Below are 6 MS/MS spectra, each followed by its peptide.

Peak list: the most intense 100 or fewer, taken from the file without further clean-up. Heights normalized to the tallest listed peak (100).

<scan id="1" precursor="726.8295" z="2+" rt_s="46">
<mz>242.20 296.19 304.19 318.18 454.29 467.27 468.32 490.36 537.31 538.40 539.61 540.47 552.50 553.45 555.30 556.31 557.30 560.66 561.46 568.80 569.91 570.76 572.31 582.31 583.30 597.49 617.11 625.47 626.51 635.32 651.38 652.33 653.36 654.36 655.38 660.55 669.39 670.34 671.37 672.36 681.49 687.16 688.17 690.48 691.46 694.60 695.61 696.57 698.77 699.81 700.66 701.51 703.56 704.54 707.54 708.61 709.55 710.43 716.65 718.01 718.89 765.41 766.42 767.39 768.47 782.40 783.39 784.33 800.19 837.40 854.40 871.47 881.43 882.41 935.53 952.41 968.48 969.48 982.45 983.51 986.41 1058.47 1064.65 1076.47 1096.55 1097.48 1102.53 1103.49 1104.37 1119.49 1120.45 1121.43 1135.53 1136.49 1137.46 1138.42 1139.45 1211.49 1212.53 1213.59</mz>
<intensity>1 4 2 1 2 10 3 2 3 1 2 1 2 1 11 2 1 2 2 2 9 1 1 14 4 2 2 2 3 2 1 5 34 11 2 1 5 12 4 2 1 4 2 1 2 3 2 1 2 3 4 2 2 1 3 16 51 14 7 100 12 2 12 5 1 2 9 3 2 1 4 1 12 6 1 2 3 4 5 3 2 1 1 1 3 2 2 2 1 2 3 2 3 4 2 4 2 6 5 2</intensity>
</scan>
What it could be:
#1 QLDNTDIADYER (prob. 0.99)
Calculated mass: 1451.6529 Da
Ion assignments:
- y2+, 304.19
- y3+, 467.27
- y4+, 582.31
- y5+, 653.36
- y6+, 766.42
- y7+, 881.43
- y8+, 982.45
- y9+, 1096.55
- y10+, 1211.49
- b4-NH3+, 454.29
- b5-NH3+, 555.30
- b6-H2O+, 669.39
- b6-NH3+, 670.34
- b7-H2O+, 782.40
- b7-NH3+, 783.39
- b8-NH3+, 854.40
- b9-H2O+, 968.48
- b9-NH3+, 969.48
- precursor-H2O++, 718.01
- y3+ M+1, 468.32
- b5-NH3+ M+1, 556.31
- y4+ M+1, 583.30
- y5+ M+1, 654.36
- b6-NH3+ M+1, 671.37
- y6+ M+1, 767.39
- b7-NH3+ M+1, 784.33
- y7+ M+1, 882.41
- y8+ M+1, 983.51
- y9+ M+1, 1097.48
- y10+ M+1, 1212.53

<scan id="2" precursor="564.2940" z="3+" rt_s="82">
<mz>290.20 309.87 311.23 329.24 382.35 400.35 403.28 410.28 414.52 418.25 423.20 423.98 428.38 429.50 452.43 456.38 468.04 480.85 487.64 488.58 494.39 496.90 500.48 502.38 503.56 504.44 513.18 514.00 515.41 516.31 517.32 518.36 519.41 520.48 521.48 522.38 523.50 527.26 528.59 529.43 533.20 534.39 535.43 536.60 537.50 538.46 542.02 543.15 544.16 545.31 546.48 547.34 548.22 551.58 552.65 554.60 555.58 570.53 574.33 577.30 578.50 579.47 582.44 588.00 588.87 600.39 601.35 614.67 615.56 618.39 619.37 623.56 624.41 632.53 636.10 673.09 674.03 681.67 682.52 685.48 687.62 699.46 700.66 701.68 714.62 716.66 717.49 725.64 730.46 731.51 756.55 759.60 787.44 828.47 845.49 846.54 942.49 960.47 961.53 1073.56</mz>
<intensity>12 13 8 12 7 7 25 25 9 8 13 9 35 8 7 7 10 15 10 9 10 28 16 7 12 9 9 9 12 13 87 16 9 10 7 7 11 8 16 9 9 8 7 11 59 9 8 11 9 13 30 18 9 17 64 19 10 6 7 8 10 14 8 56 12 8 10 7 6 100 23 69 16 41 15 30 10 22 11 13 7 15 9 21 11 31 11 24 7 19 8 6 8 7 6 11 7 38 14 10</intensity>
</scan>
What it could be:
#1 AGLSVDGVFNLTNIDR (prob. 0.99)
Calculated mass: 1689.8686 Da
Ion assignments:
- y2+, 290.20
- y3+, 403.28
- y4+, 517.32
- y5+, 618.39
- y5++, 309.87
- y6+, 731.51
- y7+, 845.49
- y8++, 496.90
- y9++, 546.48
- y11++, 632.53
- y13++, 725.64
- b4+, 329.24
- b5+, 428.38
- b8+, 699.46
- b9+, 846.54
- b10+, 960.47
- b10++, 480.85
- b11+, 1073.56
- b11++, 537.50
- b12++, 588.00
- b14++, 701.68
- y5-NH3+, 601.35
- y11-H2O++, 623.56
- b4-H2O+, 311.23
- b5-H2O+, 410.28
- b7-H2O+, 582.44
- b10-H2O+, 942.49
- a5+, 400.35
- b5+ M+1, 429.50
- y4+ M+1, 518.36
- y5+ M+1, 619.37
- b8+ M+1, 700.66
- b10+ M+1, 961.53

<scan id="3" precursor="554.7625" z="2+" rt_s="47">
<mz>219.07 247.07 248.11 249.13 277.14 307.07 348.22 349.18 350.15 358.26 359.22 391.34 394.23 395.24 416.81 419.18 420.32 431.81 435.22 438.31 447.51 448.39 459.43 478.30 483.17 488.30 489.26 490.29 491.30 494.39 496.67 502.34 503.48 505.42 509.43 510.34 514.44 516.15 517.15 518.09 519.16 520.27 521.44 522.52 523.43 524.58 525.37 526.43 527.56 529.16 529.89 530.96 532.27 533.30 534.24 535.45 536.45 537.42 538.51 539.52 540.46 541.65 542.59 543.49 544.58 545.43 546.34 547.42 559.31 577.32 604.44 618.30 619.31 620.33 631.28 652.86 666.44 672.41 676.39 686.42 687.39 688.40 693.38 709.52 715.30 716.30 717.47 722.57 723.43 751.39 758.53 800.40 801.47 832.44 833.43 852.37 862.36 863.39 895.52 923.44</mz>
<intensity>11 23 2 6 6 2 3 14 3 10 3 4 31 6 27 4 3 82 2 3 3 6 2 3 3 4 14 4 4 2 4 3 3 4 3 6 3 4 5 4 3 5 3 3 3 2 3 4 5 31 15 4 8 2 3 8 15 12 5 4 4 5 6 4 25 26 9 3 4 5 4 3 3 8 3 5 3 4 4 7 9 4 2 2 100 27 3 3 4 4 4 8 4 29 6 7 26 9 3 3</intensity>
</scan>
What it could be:
#1 VFFPEPGC(cam)R (prob. 0.99)
Calculated mass: 1107.5172 Da
Ion assignments:
- y4+, 489.26
- y5+, 618.30
- y6+, 715.30
- y6++, 358.26
- y7+, 862.36
- y7++, 431.81
- b2+, 247.07
- b3+, 394.23
- b5+, 620.33
- y6-H2O++, 349.18
- a2+, 219.07
- b3+ M+1, 395.24
- y4+ M+1, 490.29
- y6+ M+1, 716.30
- y7+ M+1, 863.39

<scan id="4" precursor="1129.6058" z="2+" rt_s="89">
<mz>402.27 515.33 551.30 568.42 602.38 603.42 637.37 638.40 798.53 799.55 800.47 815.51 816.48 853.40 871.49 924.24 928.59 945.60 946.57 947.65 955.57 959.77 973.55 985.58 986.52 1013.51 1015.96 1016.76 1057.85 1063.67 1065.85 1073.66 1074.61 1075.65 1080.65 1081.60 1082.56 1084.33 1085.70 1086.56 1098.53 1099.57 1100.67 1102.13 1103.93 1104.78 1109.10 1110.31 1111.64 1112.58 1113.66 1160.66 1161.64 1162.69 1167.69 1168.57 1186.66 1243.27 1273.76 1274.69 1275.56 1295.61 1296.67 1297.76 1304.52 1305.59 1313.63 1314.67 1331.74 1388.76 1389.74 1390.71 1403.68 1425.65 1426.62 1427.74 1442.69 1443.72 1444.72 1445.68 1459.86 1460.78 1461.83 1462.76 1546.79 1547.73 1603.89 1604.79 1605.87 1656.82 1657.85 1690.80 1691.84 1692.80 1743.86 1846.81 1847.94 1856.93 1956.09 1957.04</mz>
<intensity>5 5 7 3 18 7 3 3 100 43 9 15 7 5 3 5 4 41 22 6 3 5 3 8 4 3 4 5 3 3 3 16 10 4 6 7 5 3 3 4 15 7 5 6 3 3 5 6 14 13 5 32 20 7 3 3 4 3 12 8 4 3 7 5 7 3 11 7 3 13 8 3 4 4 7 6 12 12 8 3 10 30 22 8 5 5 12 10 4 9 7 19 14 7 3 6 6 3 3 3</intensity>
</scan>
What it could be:
#1 LNLAGVSGSADLSQFPVSLVQR (prob. 0.99)
Calculated mass: 2257.2066 Da
Ion assignments:
- y3+, 402.27
- y4+, 515.33
- y5+, 602.38
- y7+, 798.53
- y8+, 945.60
- y9+, 1073.66
- y10+, 1160.66
- y11+, 1273.76
- y12+, 1388.76
- y13+, 1459.86
- y14+, 1546.79
- y15+, 1603.89
- y16+, 1690.80
- b6+, 568.42
- b11+, 985.58
- b12+, 1098.53
- b14+, 1313.63
- b15+, 1460.78
- b17+, 1656.82
- b18+, 1743.86
- b19+, 1856.93
- b20+, 1956.09
- y8-NH3+, 928.59
- b6-NH3+, 551.30
- b7-NH3+, 638.40
- b10-NH3+, 853.40
- b12-H2O+, 1080.65
- b12-NH3+, 1081.60
- b13-H2O+, 1167.69
- b13-NH3+, 1168.57
- b14-H2O+, 1295.61
- b14-NH3+, 1296.67
- b15-H2O+, 1442.69
- b15-NH3+, 1443.72
- y5+ M+1, 603.42
- y8+ M+1, 946.57
- b11+ M+1, 986.52
- y9+ M+1, 1074.61
- b12-NH3+ M+1, 1082.56
- b12+ M+1, 1099.57
- y10+ M+1, 1161.64
- y11+ M+1, 1274.69
- b14-NH3+ M+1, 1297.76
- b14+ M+1, 1314.67
- y12+ M+1, 1389.74
- b15-NH3+ M+1, 1444.72
- b15+ M+1, 1461.83
- y14+ M+1, 1547.73
- y15+ M+1, 1604.79
- b17+ M+1, 1657.85
- y16+ M+1, 1691.84
- b20+ M+1, 1957.04

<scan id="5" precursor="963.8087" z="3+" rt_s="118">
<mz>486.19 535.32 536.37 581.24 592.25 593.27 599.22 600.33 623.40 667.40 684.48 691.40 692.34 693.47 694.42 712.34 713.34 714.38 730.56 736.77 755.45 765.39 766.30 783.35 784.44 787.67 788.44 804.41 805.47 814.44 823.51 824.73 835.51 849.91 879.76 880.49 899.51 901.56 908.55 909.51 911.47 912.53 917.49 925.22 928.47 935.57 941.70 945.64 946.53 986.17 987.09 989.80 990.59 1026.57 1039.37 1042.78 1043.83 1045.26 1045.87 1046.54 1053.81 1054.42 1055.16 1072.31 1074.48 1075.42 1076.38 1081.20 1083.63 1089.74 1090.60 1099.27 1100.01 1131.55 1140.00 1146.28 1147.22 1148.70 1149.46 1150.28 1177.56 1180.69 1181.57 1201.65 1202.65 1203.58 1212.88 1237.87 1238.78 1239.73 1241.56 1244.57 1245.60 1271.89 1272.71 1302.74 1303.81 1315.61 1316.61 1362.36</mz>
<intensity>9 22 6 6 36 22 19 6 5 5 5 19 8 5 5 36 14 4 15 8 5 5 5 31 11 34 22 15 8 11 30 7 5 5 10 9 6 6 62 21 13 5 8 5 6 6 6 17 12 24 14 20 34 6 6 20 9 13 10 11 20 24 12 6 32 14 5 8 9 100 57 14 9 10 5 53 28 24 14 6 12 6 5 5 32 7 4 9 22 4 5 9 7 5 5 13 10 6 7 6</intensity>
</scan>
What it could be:
#1 DAVEALLAQYGLADC(cam)VHYLGQALAGDR (prob. 0.99)
Calculated mass: 2888.4127 Da
Ion assignments:
- y15++, 823.51
- y16++, 879.76
- y17++, 908.55
- y18++, 989.80
- y19++, 1054.42
- y20++, 1089.74
- y21++, 1146.28
- y22++, 1202.65
- y24++, 1302.74
- b5+, 486.19
- b6+, 599.22
- b7+, 712.34
- b8+, 783.35
- b9+, 911.47
- b10+, 1074.48
- b11+, 1131.55
- b12+, 1244.57
- b13+, 1315.61
- b7-H2O+, 694.42
- b8-H2O+, 765.39
- y13++ or y7+, 730.56
- y14++ or y8+, 787.67
- y10-NH3+ or a10+, 1046.54
- b6+ M+1, 600.33
- b7+ M+1, 713.34
- b8+ M+1, 784.44
- b9+ M+1, 912.53
- b10+ M+1, 1075.42
- b12+ M+1, 1245.60

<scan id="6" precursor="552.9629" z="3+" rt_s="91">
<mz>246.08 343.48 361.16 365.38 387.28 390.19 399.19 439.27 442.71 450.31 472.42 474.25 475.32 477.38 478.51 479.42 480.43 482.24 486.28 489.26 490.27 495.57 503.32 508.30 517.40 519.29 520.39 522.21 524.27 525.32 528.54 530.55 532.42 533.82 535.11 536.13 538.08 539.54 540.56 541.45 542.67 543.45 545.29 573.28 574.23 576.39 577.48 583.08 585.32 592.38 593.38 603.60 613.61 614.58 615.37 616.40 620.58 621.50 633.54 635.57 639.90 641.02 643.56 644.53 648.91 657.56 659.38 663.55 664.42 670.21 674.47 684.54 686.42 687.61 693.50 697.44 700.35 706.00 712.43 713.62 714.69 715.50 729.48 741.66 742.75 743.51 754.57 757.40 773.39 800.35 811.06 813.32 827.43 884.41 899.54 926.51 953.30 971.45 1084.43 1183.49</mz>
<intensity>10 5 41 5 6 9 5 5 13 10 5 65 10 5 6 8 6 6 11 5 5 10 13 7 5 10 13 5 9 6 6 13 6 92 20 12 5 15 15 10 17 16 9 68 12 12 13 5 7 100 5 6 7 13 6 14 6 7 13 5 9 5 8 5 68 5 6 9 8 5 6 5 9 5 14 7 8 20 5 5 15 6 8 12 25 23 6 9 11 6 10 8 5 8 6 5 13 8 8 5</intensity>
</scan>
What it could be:
#1 VEAVADDLASLVLDAR (prob. 0.99)
Calculated mass: 1655.8730 Da
Ion assignments:
- y2+, 246.08
- y3+, 361.16
- y4+, 474.25
- y5+, 573.28
- y6+, 686.42
- y7+, 773.39
- y9++, 479.42
- b4+, 399.19
- b6+, 585.32
- b7+, 700.35
- b8+, 813.32
- b9+, 884.41
- b9++, 442.71
- b10+, 971.45
- b10++, 486.28
- b11+, 1084.43
- b11++, 542.67
- b12+, 1183.49
- b12++, 592.38
- b13++, 648.91
- b11-H2O++, 533.82
- b13-H2O++, 639.90
- y4+ M+1, 475.32
- y5+ M+1, 574.23
- y6+ M+1, 687.61

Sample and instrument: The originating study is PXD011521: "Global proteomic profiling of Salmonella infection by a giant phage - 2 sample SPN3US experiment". Proteins were digested with trypsin. The measurements were made on LTQ Orbitrap Velos. Fragment m/z values are accurate only to about 0.5.